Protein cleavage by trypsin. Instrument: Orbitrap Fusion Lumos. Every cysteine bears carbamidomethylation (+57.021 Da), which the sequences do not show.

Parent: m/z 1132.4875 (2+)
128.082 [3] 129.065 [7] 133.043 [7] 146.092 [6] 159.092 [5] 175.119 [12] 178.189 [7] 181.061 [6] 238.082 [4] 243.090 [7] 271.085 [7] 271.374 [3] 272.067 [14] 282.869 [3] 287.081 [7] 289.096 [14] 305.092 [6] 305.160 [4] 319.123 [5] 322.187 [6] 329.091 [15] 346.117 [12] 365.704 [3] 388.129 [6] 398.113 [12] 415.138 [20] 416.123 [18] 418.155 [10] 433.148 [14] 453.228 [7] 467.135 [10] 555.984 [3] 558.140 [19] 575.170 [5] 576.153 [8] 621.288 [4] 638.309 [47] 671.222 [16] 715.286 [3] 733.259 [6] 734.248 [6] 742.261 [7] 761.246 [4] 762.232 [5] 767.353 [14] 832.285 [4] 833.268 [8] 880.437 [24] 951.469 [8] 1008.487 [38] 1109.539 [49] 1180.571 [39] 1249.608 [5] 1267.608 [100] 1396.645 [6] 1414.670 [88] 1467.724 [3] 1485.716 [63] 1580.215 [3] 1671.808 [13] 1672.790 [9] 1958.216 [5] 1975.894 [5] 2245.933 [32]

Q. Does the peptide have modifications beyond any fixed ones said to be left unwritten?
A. No, none to report.

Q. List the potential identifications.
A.
#1 QCGSCWAFSATGALEGQMFR, probability 99%

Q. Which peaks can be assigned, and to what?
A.
175.12 → y1
322.19 → y2
453.23 → y3
638.31 → y5
767.35 → y6
880.44 → y7
951.47 → y8
1008.49 → y9
1109.54 → y10
1180.57 → y11
1267.61 → y12
1414.67 → y13
1485.72 → y14
1671.81 → y15
1975.89 → y18
289.10 → b2
346.12 → b3
433.15 → b4
305.16 → y2-NH3
621.29 → y5-NH3
1249.61 → y12-H2O
1396.65 → y13-H2O
1467.72 → y14-H2O
271.09 → b2-H2O
272.07 → b2-NH3
329.09 → b3-NH3
415.14 → b4-H2O
416.12 → b4-NH3
575.17 → b5-H2O
576.15 → b5-NH3
761.25 → b6-H2O
762.23 → b6-NH3
832.29 → b7-H2O
833.27 → b7-NH3
129.07 → int GA
287.08 → int CGS-H2O
305.09 → int CGS
418.16 → int CWA
133.04 → Imm-C(cam)
159.09 → Imm-W

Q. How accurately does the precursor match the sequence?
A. The expected m/z is 1132.4877, making the error -0.2 ppm.

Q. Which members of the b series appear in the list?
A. b2, b3 and b4.